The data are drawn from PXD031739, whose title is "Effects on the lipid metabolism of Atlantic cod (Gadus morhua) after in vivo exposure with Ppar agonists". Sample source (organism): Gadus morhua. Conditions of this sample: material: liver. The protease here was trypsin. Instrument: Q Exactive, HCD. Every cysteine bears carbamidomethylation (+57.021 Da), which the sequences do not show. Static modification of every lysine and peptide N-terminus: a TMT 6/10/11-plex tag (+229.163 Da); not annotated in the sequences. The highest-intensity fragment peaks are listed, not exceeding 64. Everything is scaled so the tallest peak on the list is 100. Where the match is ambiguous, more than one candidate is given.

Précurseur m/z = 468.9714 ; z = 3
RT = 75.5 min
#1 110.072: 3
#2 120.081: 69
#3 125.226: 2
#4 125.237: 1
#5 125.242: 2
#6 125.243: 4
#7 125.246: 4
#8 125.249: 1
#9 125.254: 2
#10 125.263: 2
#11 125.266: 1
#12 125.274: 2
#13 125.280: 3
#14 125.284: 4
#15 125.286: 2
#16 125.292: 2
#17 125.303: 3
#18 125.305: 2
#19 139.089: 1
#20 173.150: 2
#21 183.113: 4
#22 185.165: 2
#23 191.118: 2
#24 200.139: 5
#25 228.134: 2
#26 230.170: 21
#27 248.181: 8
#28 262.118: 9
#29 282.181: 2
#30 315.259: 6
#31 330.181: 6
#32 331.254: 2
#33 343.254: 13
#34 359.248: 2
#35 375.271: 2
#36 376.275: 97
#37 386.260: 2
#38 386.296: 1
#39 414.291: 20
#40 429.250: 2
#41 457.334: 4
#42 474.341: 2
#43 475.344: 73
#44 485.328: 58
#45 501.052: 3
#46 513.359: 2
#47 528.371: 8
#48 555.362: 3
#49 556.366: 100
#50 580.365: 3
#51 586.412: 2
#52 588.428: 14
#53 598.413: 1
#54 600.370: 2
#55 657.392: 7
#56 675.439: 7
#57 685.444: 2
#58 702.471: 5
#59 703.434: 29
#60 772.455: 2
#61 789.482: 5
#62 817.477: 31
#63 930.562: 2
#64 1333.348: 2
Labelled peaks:
y1	376.275
y2	475.344
y3	588.428
y4	702.471
b1	343.254
b2	414.291
b3	485.328
b4	556.366
b5	703.434
b6	817.477
b7	930.562
y1-17	359.248
y4-17	685.444
a1	315.259
a2	386.296
a3	457.334
a4	528.371
a5	675.439
a6	789.482
internal NL-28	200.139
internal NL	228.134
internal FN	262.118
imm. F	120.081
intact tag	230.170
Leading candidate: LAAAFNLVK (very high)
Formula: C61[13C]8H115N13[15N]2O15
Calculated mass: 1403.8906 Da
Precursor error: +1.2 ppm
Protein: ATP-dependent 6-phosphofructokinase (pfkla, A0A8C5AIX3)
Position in protein: 99-107
Precursor neutral mass: 1403.892 Da
Order not fixed by the main ion series: none